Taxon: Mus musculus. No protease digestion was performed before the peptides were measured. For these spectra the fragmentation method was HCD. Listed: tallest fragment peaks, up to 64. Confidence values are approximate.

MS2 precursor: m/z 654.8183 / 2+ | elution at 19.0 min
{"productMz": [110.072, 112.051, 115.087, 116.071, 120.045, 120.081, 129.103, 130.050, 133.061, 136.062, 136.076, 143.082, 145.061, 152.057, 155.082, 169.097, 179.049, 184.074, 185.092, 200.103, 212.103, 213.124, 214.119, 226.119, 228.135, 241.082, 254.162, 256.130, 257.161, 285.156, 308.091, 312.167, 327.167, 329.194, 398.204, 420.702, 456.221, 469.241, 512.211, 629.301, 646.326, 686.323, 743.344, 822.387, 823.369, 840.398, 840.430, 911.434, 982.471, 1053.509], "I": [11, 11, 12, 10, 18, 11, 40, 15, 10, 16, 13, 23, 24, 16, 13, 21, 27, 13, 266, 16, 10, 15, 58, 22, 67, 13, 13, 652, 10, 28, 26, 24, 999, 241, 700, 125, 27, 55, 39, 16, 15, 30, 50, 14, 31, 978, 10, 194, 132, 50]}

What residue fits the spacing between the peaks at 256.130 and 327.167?
The residue matching the gap of 71.037 is alanine (A), residue mass 71.037.

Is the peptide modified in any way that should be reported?
Yes, the peptide carries acetylation on the N-terminus.

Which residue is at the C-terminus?
Glycine, i.e. G.

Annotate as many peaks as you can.
329.194 y3 +PRG, 629.301 y7, 686.323 y8 +G, 743.344 y9 +G, 840.398 y10 +P, 420.702 y10++, 911.434 y11 +A, 456.221 y11++, 982.471 y12 +A, 1053.509 y13 +A, 185.092 b2 +(ac)-AA, 256.130 b3 +A, 327.167 b4 +A, 398.204 b5 +A, 469.241 b6 +A, 312.167 y3-NH3, 822.387 y10-H2O, 823.369 y10-NH3, 228.135 a3, 115.087 internal AA-CO, 143.082 internal AA, 155.082 internal PG, 169.097 internal AP, 212.103 internal PGG, 214.119 internal AAA, 226.119 internal APG, 254.162 internal PR, 285.156 internal AAAA

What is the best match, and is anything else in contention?
1. (ac)-AAAAAAPGGGGGEPRG (99%)